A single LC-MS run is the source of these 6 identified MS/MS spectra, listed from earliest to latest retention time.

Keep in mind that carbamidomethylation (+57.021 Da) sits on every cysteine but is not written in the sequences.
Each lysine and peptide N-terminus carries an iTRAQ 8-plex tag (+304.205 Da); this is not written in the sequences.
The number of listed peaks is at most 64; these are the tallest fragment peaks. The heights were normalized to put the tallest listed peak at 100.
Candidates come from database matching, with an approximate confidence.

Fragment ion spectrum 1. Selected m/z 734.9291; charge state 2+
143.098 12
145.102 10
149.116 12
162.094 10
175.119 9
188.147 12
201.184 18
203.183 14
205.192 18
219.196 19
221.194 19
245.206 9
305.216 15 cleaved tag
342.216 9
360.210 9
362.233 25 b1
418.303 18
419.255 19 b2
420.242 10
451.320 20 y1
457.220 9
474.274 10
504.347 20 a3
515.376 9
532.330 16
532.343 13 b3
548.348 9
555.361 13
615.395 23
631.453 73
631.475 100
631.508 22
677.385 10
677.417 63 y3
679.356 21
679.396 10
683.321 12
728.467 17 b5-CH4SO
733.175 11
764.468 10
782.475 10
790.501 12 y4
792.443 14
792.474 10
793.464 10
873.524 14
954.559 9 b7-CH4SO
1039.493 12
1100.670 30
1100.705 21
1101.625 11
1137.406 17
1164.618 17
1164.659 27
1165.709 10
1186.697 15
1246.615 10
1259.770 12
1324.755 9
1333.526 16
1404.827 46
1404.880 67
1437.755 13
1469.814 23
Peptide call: GGIM[+15.9949]LPEK, 99%
PTMs: oxidation on M4 | Error: -9.8 ppm | Intensity explained: 18% | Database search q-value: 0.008 | From protein: 10 kDa heat shock protein, mitochondrial (A0ABI7YC17) | Order not fixed by the main ion series: P6-E7

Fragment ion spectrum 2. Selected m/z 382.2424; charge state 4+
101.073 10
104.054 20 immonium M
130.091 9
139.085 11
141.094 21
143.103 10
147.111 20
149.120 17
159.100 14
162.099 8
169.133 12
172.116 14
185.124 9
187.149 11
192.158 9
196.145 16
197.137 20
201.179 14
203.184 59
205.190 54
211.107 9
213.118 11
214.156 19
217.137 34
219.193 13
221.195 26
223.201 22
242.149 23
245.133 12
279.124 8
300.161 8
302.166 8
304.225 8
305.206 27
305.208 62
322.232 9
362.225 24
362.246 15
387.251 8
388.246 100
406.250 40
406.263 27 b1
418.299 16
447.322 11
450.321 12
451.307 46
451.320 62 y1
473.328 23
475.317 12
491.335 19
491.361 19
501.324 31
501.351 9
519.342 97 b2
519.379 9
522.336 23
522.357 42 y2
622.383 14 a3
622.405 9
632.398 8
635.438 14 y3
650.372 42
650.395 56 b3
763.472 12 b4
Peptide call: TLMLQIAK, 99%
PTMs: only the fixed ones | Error: -7.7 ppm | Intensity explained: 24% | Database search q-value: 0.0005 | Order not fixed by the main ion series: none

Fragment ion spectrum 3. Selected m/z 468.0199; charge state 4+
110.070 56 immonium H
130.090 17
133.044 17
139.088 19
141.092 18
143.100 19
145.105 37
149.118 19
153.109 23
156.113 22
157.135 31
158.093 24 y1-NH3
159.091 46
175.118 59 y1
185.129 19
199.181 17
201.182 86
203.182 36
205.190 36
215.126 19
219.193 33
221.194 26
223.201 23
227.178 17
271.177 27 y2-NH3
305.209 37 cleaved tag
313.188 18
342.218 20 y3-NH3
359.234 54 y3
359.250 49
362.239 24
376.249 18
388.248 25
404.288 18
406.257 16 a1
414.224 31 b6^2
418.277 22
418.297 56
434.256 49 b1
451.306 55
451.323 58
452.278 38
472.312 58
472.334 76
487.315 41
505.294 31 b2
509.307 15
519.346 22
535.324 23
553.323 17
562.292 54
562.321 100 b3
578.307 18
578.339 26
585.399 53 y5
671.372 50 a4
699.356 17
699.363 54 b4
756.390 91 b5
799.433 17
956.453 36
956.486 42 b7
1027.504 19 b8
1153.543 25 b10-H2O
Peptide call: EAGHGAEAGSLLLALR, 99%
PTMs: only the fixed ones | Error: +4.4 ppm | Intensity explained: 38% | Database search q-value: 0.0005 | From protein: NBAS subunit of NRZ tethering complex (NBAS, A0ABI7XAN0) | Order not fixed by the main ion series: G9-L11, A14-L15

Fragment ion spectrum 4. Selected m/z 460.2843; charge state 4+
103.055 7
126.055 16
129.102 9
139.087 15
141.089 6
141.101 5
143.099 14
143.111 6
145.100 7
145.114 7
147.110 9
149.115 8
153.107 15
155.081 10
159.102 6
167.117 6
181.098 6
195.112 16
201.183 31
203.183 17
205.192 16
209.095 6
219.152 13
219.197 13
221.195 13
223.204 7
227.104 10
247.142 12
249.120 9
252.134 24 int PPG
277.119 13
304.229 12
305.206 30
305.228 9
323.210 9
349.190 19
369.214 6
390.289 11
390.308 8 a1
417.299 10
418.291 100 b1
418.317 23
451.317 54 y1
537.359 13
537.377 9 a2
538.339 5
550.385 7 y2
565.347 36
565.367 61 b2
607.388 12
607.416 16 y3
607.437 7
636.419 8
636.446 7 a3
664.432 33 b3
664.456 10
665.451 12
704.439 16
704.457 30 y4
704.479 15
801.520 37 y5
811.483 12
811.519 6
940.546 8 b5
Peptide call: IFVFEPPPGVK, 90%
PTMs: only the fixed ones | Error: +6.4 ppm | Intensity explained: 39% | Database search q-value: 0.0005 | From protein: AAA+ ATPase domain-containing protein (DYNC1H1, A0ABI7XU61) | Order not fixed by the main ion series: F4-E5

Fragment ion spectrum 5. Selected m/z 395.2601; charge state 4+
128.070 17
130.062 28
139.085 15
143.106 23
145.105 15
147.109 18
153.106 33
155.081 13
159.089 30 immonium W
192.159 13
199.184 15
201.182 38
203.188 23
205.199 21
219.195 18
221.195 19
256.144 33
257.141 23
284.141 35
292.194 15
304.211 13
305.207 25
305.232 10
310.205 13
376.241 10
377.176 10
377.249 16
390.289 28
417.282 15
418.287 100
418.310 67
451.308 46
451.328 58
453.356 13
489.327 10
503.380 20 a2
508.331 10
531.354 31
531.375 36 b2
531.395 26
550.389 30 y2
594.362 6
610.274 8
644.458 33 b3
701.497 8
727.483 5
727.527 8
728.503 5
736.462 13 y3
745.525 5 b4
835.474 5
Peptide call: LLLTPWVK, 90%
PTMs: only the fixed ones | Error: -3.4 ppm | Intensity explained: 15% | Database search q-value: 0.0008 | From protein: Eukaryotic translation initiation factor 3 subunit A (EIF3A, A0ABI7WQT7) | Order not fixed by the main ion series: L1-L2, V7-K8

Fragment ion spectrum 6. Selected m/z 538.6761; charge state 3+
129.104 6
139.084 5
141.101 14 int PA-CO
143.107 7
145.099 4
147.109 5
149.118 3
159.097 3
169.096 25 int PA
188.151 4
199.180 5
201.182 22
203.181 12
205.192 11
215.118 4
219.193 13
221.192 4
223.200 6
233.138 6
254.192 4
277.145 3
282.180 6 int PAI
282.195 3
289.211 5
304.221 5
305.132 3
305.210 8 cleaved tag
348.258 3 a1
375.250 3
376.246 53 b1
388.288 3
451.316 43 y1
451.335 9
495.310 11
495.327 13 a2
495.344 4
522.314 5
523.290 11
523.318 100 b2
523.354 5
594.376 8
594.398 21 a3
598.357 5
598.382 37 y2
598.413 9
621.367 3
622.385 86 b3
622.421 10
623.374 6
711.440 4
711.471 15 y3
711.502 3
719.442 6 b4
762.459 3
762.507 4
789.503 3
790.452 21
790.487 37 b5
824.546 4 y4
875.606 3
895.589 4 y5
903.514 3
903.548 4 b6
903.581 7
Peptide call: AFVPAILFK, 99%
PTMs: only the fixed ones | Error: -6.3 ppm | Intensity explained: 62% | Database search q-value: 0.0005 | From protein: MIF4G domain-containing protein (UPF2, A0ABI7Y175) | Order not fixed by the main ion series: none

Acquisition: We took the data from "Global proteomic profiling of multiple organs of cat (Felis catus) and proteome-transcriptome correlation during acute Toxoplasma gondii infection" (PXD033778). This sample is of Felis catus origin. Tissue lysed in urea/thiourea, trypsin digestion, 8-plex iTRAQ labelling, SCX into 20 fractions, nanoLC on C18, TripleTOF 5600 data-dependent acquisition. The sample: time: 7 days post-infection. The protease here was trypsin. MS used: TripleTOF 5600.